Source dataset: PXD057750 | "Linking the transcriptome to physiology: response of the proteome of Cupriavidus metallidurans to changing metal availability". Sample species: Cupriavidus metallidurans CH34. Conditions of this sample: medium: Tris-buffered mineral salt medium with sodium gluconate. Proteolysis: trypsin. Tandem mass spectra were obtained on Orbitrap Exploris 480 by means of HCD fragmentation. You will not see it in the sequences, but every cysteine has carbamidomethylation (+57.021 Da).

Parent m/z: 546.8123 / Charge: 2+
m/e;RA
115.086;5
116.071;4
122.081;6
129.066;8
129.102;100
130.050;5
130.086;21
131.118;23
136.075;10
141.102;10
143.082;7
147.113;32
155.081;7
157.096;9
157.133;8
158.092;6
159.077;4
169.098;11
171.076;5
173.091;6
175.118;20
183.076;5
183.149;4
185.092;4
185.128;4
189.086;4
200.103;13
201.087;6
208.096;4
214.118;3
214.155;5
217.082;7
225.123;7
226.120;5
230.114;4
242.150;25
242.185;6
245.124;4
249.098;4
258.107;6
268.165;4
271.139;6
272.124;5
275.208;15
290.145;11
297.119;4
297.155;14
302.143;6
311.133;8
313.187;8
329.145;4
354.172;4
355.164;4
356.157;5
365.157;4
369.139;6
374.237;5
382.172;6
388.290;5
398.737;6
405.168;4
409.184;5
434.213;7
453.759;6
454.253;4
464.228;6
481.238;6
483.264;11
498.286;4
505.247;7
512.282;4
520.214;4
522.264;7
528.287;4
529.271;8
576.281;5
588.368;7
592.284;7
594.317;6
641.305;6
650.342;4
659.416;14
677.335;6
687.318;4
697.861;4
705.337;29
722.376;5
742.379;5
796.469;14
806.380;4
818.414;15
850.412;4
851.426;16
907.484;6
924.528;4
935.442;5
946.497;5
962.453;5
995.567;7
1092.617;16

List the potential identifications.
#1 PAQHAAEIKK: 0.99

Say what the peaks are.
147.113 [y1] | 275.208 [y2] | 388.290 [y3] | 588.368 [y5] | 659.416 [y6] | 796.469 [y7] | 398.737 [y7++] | 924.528 [y8] | 995.567 [y9] | 498.286 [y9++] | 169.098 [b2] | 297.155 [b3] | 434.213 [b4] | 505.247 [b5] | 576.281 [b6] | 705.337 [b7] | 818.414 [b8] | 946.497 [b9] | 129.102 [y1-H2O] | 130.086 [y1-NH3] | 907.484 [y8-NH3] | 453.759 [y8-H2O++] | 454.253 [y8-NH3++] | 687.318 [b7-H2O] | 141.102 [a2] | 677.335 [a7] | 1092.617 [p] | 272.124 [internal AAE] | 409.184 [internal HAAE]

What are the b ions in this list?
b2, b3, b4, b5, b6, b7, b8 and b9.

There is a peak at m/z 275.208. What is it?
m/z 275.208 = y2; the last 2 residues (KK), charge 1+.